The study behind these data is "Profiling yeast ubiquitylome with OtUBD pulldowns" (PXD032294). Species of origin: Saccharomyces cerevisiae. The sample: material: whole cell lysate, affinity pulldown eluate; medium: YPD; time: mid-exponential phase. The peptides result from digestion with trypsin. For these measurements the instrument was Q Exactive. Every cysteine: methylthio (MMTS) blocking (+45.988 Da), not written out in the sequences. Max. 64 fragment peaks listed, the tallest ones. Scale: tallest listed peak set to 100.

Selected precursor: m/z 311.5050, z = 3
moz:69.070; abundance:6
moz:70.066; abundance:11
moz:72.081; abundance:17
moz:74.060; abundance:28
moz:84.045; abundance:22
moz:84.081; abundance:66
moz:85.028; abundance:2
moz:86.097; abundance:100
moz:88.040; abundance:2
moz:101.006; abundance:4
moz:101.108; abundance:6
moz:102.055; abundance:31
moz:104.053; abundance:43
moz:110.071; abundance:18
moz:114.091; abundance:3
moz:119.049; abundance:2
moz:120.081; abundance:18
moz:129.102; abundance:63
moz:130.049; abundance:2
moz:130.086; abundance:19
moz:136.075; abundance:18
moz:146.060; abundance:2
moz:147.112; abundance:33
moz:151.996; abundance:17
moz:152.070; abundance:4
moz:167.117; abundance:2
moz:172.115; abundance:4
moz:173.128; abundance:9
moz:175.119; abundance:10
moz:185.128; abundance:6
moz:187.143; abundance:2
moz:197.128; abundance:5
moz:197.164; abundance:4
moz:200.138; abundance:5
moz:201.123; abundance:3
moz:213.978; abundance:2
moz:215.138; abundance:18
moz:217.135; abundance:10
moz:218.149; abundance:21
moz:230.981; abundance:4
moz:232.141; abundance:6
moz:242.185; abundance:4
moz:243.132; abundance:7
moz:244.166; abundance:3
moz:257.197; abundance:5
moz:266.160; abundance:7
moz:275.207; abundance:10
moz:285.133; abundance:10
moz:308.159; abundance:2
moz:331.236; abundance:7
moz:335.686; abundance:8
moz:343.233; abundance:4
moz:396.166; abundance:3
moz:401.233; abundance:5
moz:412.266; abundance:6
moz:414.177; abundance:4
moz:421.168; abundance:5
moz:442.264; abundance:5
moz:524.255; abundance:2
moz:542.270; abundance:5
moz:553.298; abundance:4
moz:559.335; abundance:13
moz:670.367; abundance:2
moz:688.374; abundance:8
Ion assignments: {"y1": 147.112, "y1++": 74.060, "y2": 275.207, "y3": 412.266, "y4": 559.335, "y5": 688.374, "y6++": 401.233, "y1-H2O": 129.102, "y1-NH3": 130.086, "y2-H2O": 257.197, "y5-H2O": 670.367, "y5-H2O++": 335.686, "a2": 217.135, "int LE-CO": 215.138, "int LE": 243.132, "int HK": 266.160, "int FH": 285.133, "int EFH-H2O": 396.166, "int EFH": 414.177, "int EFHK": 542.270, "Imm-E-H2O": 84.045, "Imm-K-NH3": 84.081, "Imm-L/I": 86.097, "Imm-K": 101.108, "Imm-E": 102.055, "Imm-M": 104.053, "Imm-H": 110.071, "Imm-F": 120.081}
Matches: {"MLEFHKK": "99%"}
Formula: C43H69N11O10S | Calculated monoisotopic mass: 931.4950 Da | Precursor mass error: -1.9 ppm | Bond coverage: 6 of 6 | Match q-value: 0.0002 | Taxon: Saccharomyces cerevisiae | Observed mass: 931.493 Da | Order taken from the database: none